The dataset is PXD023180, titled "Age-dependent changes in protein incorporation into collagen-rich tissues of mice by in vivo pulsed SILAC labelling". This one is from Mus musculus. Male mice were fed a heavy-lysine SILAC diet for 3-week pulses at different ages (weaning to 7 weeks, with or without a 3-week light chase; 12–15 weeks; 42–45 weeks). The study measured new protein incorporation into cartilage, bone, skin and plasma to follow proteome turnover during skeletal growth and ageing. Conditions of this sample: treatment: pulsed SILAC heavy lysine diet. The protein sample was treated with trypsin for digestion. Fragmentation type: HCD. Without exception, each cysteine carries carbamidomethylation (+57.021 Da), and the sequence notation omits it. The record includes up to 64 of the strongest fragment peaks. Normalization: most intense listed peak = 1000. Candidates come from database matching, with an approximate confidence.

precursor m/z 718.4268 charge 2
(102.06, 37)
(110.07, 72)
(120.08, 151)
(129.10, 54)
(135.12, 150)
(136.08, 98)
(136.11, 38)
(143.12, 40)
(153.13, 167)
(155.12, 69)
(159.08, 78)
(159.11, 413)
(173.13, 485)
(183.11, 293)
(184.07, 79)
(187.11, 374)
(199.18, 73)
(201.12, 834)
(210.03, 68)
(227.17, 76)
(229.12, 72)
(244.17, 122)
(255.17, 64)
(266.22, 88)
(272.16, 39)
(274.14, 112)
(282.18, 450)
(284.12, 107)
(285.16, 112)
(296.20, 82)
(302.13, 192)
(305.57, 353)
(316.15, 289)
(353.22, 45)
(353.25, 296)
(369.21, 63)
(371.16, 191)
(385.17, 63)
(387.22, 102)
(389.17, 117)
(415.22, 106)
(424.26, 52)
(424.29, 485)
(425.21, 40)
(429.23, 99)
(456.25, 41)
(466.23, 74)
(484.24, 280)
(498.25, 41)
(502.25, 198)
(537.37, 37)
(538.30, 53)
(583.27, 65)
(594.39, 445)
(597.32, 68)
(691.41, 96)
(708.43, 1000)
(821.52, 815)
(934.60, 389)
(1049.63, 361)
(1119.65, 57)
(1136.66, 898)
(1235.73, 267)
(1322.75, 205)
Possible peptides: {"ISVSDLINGIASLK[Label:13C(6)]": 0.99}
Calculated monoisotopic mass: 1434.8389 Da
Mass error: +0.1 ppm
Cleavages seen: 13 of 13
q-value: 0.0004
Protein's organism: Mus musculus
Neutral mass: 1434.839 Da
Residues the ladder does not order: none
Assignments:
- 135.12: y1-H2O
- 136.11: y1-NH3
- 153.13: y1
- 159.08: int. AS
- 159.11: int. SV-CO
- 173.13: a2
- 183.11: b2-H2O
- 187.11: int. SV
- 199.18: int. LI-CO
- 201.12: b2
- 227.17: int. LI
- 229.12: int. DL
- 266.22: y2
- 272.16: int. IAS
- 274.14: int. SVS
- 282.18: b3-H2O
- 284.12: int. VSD-H2O
- 285.16: int. ING
- 302.13: int. VSD
- 316.15: int. SDL
- 353.25: y3
- 369.21: b4-H2O
- 387.22: b4
- 389.17: int. SVSD
- 415.22: int. VSDL
- 424.29: y4
- 429.23: int. SDLI
- 456.25: int. DLIN
- 484.24: b5-H2O
- 502.25: b5
- 537.37: y5
- 594.39: y6
- 597.32: b6-H2O
- 691.41: y7-NH3
- 708.43: y7
- 821.52: y8
- 934.60: y9
- 1049.63: y10
- 1136.66: y11
- 1235.73: y12
- 1322.75: y13